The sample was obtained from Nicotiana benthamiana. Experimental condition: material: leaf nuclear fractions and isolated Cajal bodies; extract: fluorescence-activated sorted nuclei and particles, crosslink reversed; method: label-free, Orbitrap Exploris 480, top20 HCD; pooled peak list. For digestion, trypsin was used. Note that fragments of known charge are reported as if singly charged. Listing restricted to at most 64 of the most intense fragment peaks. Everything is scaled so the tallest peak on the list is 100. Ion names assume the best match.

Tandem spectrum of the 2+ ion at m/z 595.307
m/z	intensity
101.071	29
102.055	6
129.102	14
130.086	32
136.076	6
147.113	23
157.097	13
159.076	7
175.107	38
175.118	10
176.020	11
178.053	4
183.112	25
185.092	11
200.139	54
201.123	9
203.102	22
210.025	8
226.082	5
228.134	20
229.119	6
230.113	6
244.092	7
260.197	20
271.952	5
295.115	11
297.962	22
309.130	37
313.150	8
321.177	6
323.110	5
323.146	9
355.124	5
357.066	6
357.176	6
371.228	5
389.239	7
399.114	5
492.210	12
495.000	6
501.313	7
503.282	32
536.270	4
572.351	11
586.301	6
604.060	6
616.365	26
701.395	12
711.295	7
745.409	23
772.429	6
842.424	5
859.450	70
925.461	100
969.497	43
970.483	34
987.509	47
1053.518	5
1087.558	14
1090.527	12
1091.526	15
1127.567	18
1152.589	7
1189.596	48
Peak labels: y1 (147.113), y2 (260.197), y3 (389.239), y4 (503.282), y5 (616.365), y6 (745.409), y7 (859.450), y8 (987.509), b2 (203.102), y1-H2O (129.102), y1-NH3 (130.086), y3-H2O (371.228), y7-NH3 (842.424), y8-H2O (969.497), y8-NH3 (970.483), y9-NH3^2+ (536.270), b2-H2O (185.092), b3-H2O (313.150), a2 (175.107), p-H2O^2+ (586.301), p (1189.596), internal IN-CO (200.139), internal NE-H2O (226.082), internal IN (228.134), internal TQ (230.113), internal NE (244.092), internal NEI (357.176), imm. Q (101.071), imm. E (102.055)
Best match: TTQNEINELK
Reliability: confident
Other candidates: none close
Mods: none | Explained intensity: 59% | Backbone bonds with an ion: 8 of 9 | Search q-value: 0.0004 | Measured neutral mass: 1188.599 Da